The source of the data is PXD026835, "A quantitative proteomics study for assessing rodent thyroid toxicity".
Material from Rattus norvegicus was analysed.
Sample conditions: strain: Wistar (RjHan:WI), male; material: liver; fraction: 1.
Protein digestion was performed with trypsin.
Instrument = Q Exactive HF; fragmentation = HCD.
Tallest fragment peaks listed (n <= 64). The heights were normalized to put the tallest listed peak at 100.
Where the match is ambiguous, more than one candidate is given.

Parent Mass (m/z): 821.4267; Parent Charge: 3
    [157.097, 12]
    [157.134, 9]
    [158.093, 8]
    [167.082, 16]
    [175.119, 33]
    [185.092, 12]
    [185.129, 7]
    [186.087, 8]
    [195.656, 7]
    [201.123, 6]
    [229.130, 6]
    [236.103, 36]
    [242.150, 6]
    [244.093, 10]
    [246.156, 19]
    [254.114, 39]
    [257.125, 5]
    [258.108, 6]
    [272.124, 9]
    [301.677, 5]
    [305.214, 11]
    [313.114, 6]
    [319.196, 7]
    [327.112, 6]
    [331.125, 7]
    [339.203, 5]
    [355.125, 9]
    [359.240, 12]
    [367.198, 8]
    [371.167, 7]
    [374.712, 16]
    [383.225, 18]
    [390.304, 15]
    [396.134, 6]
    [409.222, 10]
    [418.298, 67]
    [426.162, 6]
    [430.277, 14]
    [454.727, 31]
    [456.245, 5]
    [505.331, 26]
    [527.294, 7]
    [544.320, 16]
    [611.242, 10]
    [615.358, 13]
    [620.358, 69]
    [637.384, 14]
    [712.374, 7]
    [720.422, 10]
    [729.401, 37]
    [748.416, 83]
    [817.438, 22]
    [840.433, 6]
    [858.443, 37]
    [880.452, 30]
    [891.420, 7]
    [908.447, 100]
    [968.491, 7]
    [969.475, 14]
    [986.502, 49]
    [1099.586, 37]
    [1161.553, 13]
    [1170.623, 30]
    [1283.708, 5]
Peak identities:
mz,ion
157.097,PS-CO internal
157.134,LA-CO internal
158.093,y1-NH3
167.082,PS-H2O internal
175.119,y1
185.092,PS internal
185.129,LA internal
186.087,NA internal
201.123,SL internal
229.130,y2-NH3
242.150,IQ internal
244.093,DQ internal
246.156,y2
254.114,PSS-H2O internal
257.125,ANA internal
258.108,QE internal
272.124,PSS internal
305.214,intact tag
313.114,SDQ-H2O internal
331.125,SDQ internal
359.240,y3
371.167,NANA internal
390.304,a1
418.298,b1
430.277,y4
456.245,PSSLA internal
505.331,b2
527.294,y5-NH3
544.320,y5
615.358,y6
620.358,b3
712.374,y7-NH3
720.422,a4
729.401,y7
748.416,b4
840.433,y8-H2O
858.443,y8
880.452,a5
891.420,b5-NH3
908.447,b5
968.491,y9-H2O
969.475,y9-NH3
986.502,y9
1099.586,y10
1161.553,b8-H2O
1170.623,y11
1283.708,y12
Peptide call: [+304.2071]-ISDQC[+57.0215]PSSLAIQENANALAR
Confidence: 0.99
Molecular formula: C96[13C]7H173N29[15N]2O36S; Precursor mass error: +1.1 ppm; Explained intensity: 82%; Cleavages seen: 17 of 19; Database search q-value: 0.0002; Species: Rattus norvegicus; Measured neutral mass: 2461.258 Da